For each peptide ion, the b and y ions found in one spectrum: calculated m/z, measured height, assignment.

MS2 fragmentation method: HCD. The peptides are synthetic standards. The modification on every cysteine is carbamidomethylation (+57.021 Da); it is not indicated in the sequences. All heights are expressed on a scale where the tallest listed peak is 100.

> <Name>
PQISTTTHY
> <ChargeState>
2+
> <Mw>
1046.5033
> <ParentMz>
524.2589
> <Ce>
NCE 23
182.081 = 2 "y1+" / 226.119 = 80 "b2+" / 319.140 = 12 "y2+" / 339.203 = 27 "b3+"
411.703 = 2 "y7++" / 420.188 = 2 "y3+" / 426.235 = 4 "b4+" / 433.722 = 38 "b8++"
475.733 = 7 "y8++" / 521.235 = 5 "y4+" / 622.283 = 9 "y5+" / 709.315 = 57 "y6+"
729.378 = 4 "b7+" / 822.399 = 100 "y7+" / 950.458 = 15 "y8+"
//

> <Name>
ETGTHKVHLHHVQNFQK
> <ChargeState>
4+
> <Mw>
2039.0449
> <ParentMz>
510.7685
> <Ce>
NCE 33
147.113 = 85 "y1+" / 231.098 = 21 "b2+" / 275.171 = 21 "y2+" / 382.208 = 16 "y6++"
422.240 = 27 "y3+" / 429.895 = 19 "y10+++" / 450.738 = 54 "y7++" / 459.578 = 12 "b12+++"
502.270 = 93 "b9++" / 505.616 = 21 "y12+++" / 519.267 = 70 "y8++" / 536.283 = 69 "y4+"
540.278 = 12 "b14+++" / 551.302 = 79 "y13+++" / 575.809 = 43 "y9++" / 584.985 = 22 "y14+++"
589.301 = 6 "b15+++" / 603.992 = 100 "y15+++" / 637.675 = 46 "y16+++" / 639.329 = 19 "b11++"
644.339 = 40 "y10++" / 664.341 = 97 "y5+" / 693.873 = 33 "y11++" / 757.921 = 36 "y12++"
763.410 = 63 "y6+" / 809.914 = 15 "b14++" / 826.450 = 10 "y13++" / 883.448 = 19 "b15++"
900.469 = 33 "y7+" / 1037.528 = 12 "y8+"
//

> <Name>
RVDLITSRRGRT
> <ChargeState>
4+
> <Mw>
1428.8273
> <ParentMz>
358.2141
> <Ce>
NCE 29
120.066 = 7 "y1+" / 256.177 = 10 "b2+" / 316.190 = 10 "y8+++" / 353.884 = 48 "y9+++"
366.715 = 10 "y6++" / 371.204 = 100 "b3+" / 392.227 = 17 "y10+++" / 417.239 = 17 "y7++"
425.249 = 3 "y11+++" / 473.781 = 10 "y8++" / 484.288 = 55 "b4+"
//

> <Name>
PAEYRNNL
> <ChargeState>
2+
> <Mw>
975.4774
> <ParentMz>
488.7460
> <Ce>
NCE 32
132.102 = 3 "y1+" / 169.097 = 24 "b2+" / 298.140 = 7 "b3+" / 366.177 = 3 "b6++"
423.199 = 3 "b7++" / 516.289 = 4 "y4+" / 679.352 = 29 "y5+" / 808.395 = 59 "y6+"
845.390 = 5 "b7+" / 879.432 = 100 "y7+"
//

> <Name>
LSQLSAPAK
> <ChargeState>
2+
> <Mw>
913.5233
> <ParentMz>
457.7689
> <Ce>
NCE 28
147.113 = 93 "y1+" / 201.123 = 37 "b2+" / 218.150 = 5 "y2+" / 237.140 = 4 "y5++"
315.203 = 55 "y3+" / 329.182 = 16 "b3+" / 357.711 = 5 "y7++" / 386.240 = 16 "y4+"
401.227 = 8 "y8++" / 442.266 = 4 "b4+" / 473.272 = 60 "y5+" / 586.356 = 67 "y6+"
697.388 = 24 "b7+" / 714.414 = 49 "y7+" / 768.425 = 100 "b8+" / 801.446 = 71 "y8+"
//

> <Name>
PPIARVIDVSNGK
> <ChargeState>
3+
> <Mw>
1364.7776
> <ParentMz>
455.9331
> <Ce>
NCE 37
147.113 = 65 "y1+" / 195.113 = 8 "b2+" / 204.134 = 100 "y2+" / 318.177 = 42 "y3+"
405.209 = 47 "y4+" / 431.761 = 33 "b8++" / 504.278 = 39 "y5+" / 524.811 = 8 "b10++"
529.801 = 33 "y10++" / 586.343 = 55 "y11++" / 619.305 = 21 "y6+" / 634.870 = 54 "y12++"
//

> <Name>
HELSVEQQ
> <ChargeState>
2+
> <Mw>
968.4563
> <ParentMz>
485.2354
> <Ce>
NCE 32
147.076 = 100 "y1+" / 267.109 = 94 "b2+" / 380.193 = 36 "b3+" / 467.225 = 42 "b4+"
566.293 = 68 "b5+" / 695.336 = 79 "b6+" / 823.394 = 12 "b7+"
//

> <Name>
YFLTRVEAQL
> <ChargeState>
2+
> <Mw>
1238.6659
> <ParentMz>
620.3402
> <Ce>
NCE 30
132.102 = 14 "y1+" / 260.160 = 8 "y2+" / 311.139 = 59 "b2+" / 331.198 = 5 "y3+"
424.223 = 6 "b3+" / 455.245 = 5 "b7++" / 490.764 = 3 "b8++" / 559.309 = 3 "y5+"
681.372 = 11 "b5+" / 715.410 = 9 "y6+" / 780.440 = 5 "b6+" / 816.457 = 46 "y7+"
909.483 = 43 "b7+" / 929.541 = 100 "y8+" / 980.520 = 51 "b8+" / 1076.610 = 20 "y9+"
1108.579 = 24 "b9+"
//